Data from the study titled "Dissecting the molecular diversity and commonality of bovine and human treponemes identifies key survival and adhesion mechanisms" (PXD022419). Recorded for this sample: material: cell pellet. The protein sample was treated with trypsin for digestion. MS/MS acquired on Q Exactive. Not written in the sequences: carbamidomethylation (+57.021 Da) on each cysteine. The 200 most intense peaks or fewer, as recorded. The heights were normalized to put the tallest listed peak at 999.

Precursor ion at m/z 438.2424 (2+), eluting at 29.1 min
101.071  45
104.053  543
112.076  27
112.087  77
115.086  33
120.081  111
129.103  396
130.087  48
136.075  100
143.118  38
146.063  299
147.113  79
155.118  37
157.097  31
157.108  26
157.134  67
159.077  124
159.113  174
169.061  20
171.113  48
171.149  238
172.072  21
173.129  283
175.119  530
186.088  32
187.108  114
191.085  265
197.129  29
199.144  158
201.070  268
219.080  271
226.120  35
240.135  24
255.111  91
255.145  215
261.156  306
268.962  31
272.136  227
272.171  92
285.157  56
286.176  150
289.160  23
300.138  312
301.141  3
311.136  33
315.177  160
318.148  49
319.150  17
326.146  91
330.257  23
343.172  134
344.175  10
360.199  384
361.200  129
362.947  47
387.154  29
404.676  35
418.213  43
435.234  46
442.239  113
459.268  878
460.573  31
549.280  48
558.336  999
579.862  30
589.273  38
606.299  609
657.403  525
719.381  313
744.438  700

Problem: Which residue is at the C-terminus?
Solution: The residue is arginine (R).

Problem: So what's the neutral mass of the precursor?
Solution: Using (m/z − 1.00728) × 2, the mass is 874.470 Da.

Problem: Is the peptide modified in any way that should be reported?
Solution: None to report.

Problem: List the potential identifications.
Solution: MSVVVANR, probability 0.99

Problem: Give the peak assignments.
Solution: 175.119 is y1; 289.160 is y2; 360.199 is y3; 459.268 is y4; 558.336 is y5; 657.403 is y6; 744.438 is y7; 219.080 is b2; 318.148 is b3; 157.108 is y1-H2O; 272.136 is y2-NH3; 343.172 is y3-NH3; 442.239 is y4-NH3; 201.070 is b2-H2O; 300.138 is b3-H2O; 191.085 is a2; 143.118 is VA-CO internal; 159.113 is SV-CO internal; 171.113 is VA internal; 171.149 is VV-CO internal; 186.088 is AN internal; 187.108 is SV internal; 199.144 is VV internal; 285.157 is VAN internal; 286.176 is SVV internal; 104.053 is Imm-M; 112.087 is Imm-R-NH3; 301.141 is b3-H2O isotope; 319.150 is b3 isotope; 344.175 is y3-NH3 isotope; 361.200 is y3 isotope
Looks chimeric with: SALGNYPR, charge 2, m/z 439.23; its peaks: 159.077 is b2; 272.171 is y2; 435.234 is y3; 549.280 is y4; 606.299 is y5; 719.381 is y6